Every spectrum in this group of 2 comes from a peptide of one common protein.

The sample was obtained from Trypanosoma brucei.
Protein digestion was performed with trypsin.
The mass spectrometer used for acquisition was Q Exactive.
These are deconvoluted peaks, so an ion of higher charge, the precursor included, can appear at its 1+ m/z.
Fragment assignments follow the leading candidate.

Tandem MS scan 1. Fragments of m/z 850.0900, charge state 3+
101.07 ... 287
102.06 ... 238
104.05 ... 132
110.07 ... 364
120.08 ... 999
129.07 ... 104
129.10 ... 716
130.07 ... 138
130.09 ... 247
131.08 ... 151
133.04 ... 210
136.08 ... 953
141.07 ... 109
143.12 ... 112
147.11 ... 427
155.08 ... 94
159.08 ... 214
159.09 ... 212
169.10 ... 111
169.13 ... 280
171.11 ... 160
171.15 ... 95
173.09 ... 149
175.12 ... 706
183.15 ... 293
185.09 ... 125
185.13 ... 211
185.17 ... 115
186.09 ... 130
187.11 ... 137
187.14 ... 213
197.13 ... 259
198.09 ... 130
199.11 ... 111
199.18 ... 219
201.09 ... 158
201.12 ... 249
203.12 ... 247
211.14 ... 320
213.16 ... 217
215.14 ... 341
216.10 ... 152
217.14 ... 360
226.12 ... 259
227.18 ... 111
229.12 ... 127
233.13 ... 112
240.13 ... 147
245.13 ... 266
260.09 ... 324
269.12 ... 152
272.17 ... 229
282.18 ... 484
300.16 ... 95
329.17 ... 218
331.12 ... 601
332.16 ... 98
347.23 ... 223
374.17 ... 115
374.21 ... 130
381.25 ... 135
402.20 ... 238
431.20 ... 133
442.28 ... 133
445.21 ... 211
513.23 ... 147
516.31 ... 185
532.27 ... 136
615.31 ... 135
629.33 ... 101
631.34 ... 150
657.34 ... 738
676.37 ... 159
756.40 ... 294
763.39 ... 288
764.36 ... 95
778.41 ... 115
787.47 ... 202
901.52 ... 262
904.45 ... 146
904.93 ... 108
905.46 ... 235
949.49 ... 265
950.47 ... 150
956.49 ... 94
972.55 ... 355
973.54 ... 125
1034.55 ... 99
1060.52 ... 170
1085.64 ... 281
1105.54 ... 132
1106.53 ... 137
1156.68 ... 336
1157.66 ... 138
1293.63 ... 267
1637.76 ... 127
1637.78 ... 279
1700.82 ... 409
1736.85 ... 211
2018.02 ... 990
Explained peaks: 175.12 [y1], 516.31 [y4], 631.34 [y5], 778.41 [y6], 1034.55 [y8], 1293.63 [y11], 1637.78 [y15], 1736.85 [y16], 904.45 [y17++], 2018.02 [y19], 159.08 [b2], 216.10 [b3], 331.12 [b4], 141.07 [b2-H2O], 198.09 [b3-H2O], 513.23 [b6-H2O], 950.47 [b20-H2O++], 131.08 [a2], 260.09 [int(SGD)], 282.18 [int(PLA)], 381.25 [int(PLAV)], 101.07 [immonium Q], 102.06 [immonium E], 120.08 [immonium F]
Peptide: ASGDVTPLAVSGAEGSDQKFDLLDR, probability 99%

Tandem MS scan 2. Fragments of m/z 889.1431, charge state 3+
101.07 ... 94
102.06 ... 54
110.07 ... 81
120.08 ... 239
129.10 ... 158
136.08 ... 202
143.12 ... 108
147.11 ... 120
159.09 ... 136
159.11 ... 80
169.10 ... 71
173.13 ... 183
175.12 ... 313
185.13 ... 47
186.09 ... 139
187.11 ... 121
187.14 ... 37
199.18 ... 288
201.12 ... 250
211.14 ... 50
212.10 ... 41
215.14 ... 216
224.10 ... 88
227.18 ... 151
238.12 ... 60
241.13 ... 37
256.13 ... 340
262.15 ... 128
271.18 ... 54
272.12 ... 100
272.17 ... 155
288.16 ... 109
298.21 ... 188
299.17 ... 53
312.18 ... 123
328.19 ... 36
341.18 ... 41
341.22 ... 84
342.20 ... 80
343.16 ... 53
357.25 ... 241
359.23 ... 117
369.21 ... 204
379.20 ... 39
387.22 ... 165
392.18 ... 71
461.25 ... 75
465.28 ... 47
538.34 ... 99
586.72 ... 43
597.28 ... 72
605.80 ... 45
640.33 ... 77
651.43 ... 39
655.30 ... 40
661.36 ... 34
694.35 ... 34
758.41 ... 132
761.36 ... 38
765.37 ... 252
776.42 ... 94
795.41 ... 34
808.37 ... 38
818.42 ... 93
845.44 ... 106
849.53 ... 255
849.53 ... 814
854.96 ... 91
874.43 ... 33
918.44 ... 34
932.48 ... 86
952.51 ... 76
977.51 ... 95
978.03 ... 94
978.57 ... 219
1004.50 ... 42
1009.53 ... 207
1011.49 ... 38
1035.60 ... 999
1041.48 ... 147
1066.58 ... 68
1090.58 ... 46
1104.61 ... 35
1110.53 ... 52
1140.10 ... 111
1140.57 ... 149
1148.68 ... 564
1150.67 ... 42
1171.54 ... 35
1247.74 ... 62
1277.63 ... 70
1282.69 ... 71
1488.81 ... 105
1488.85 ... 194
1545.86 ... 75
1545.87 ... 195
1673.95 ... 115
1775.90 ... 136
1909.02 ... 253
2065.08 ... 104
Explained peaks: 175.12 [y1], 312.18 [y2], 538.34 [y4], 651.43 [y5], 849.53 [y7], 978.57 [y8], 1035.60 [y9], 1148.68 [y10], 1247.74 [y11], 1488.85 [y14], 1545.87 [y15], 854.96 [y16++], 1909.02 [y18], 2065.08 [y20], 1090.58 [y21++], 1140.10 [y22++], 187.11 [b2], 387.22 [b4], 169.10 [b2-H2O], 256.13 [b3-H2O], 369.21 [b4-H2O], 640.33 [b7-H2O], 159.11 [a2], 359.23 [a4], 173.13 [int(SI-CO)], 187.14 [int(TI-CO)], 199.18 [int(II-CO)], 201.12 [int(SI)], 212.10 [int(GPG)], 215.14 [int(TI)], 227.18 [int(II)], 272.12 [int(VDG)], 288.16 [int(SSI)], 328.19 [int(IVD)], 341.18 [int(PGSV)], 343.16 [int(DGVA)], 102.06 [immonium E], 110.07 [immonium H], 136.08 [immonium Y]
Peptide: VSSIVDGVAEYGPGSVIGEPTIILHR, probability 99%

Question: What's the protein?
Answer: Cyclic nucleotide-binding domain-containing protein (Tb03.48K5.800, Q582N5).

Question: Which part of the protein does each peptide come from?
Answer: VSSIVDGVAEYGPGSVIGEPTIILHR (569-594), ASGDVTPLAVSGAEGSDQKFDLLDR (1083-1107).

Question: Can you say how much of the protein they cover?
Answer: Coverage = 51/1413 residues = 4%.